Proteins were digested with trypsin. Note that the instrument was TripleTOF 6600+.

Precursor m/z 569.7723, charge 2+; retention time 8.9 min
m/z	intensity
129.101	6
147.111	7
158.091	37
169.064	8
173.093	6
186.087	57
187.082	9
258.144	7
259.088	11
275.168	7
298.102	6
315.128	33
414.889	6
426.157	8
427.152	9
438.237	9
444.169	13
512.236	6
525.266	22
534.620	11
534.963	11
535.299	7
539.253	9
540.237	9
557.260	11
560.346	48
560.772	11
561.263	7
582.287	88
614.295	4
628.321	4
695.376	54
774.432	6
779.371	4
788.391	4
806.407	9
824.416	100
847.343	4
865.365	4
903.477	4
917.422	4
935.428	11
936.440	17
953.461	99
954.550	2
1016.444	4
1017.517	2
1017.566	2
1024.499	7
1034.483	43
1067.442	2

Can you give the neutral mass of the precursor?
1137.530 Da = 2 × (m/z − 1.00728).

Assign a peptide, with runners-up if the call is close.
1) NAEELGSYQK: very high

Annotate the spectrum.
y1-H2O (129.101) | y1 (147.111) | a2 (158.091) | b2-NH3 (169.064) | b2 (186.087) | y2-NH3 (258.144) | y2 (275.168) | b3-NH3 (298.102) | b3 (315.128) | b4-H2O (426.157) | b4-NH3 (427.152) | y3 (438.237) | b4 (444.169) | y4 (525.266) | b5-H2O (539.253) | b5-NH3 (540.237) | b5 (557.260) | p-H2O(2+) (560.772) | p-NH3(2+) (561.263) | y5 (582.287) | y6 (695.376) | y7-H2O (806.407) | y7 (824.416) | b8-NH3 (847.343) | y8-H2O (935.428) | y8-NH3 (936.440) | y8 (953.461) | y9 (1024.499)

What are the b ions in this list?
b2, b3, b4 and b5.

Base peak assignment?
m/z 824.416 is y7: the last 7 residues (ELGSYQK), charge 1+.

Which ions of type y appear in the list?
y1, y2, y3, y4, y5, y6, y7, y8 and y9.

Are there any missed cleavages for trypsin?
Zero missed sites.